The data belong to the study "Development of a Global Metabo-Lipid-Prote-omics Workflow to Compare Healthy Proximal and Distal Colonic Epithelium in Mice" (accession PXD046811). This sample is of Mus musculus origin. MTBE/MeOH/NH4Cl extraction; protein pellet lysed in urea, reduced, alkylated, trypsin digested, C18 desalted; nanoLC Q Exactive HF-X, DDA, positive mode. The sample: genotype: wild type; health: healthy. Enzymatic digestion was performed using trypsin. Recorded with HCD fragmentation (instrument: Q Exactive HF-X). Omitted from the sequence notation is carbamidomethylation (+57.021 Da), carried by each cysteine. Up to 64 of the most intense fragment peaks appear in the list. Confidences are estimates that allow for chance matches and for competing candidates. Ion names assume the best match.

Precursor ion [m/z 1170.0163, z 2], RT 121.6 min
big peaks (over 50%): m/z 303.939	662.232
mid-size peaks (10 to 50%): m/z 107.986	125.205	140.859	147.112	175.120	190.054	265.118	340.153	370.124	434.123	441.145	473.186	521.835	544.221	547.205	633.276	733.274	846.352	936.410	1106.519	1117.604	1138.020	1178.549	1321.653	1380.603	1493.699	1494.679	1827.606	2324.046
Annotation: {"175.120": "y1 +R", "633.276": "y5", "936.410": "y8 +TTT", "1178.549": "y10 +LE", "1380.603": "y12 +SD", "1493.699": "y13 +L", "190.054": "b1 +(+42.01)-M(+15.99)", "434.123": "b3 +ED", "547.205": "b4 +L", "662.232": "b5 +D", "733.274": "b6 +A", "846.352": "b7 +L", "370.124": "b3-64", "1138.020": "precursor-64^2", "473.186": "internal-EDLD"}
Proposed sequence: (+42.01)-M(+15.99)EDLDALLSDLETTTSHM(+15.99)SR
ID confidence: 90%
Modifications: acetylation on the N-terminus, oxidation on M1 and oxidation on M18
Formula: C94H155N25O40S2
Explained intensity: 58%
Bonds covered: 11 of 19
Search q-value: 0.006
Protein match: Transforming growth factor beta-1-induced transcript 1 protein (Tgfb1i1, Q62219)
Neutral mass: 2338.018 Da
Stretches of unproven order: E2-D3, S9-D10, L11-E12, S16-S19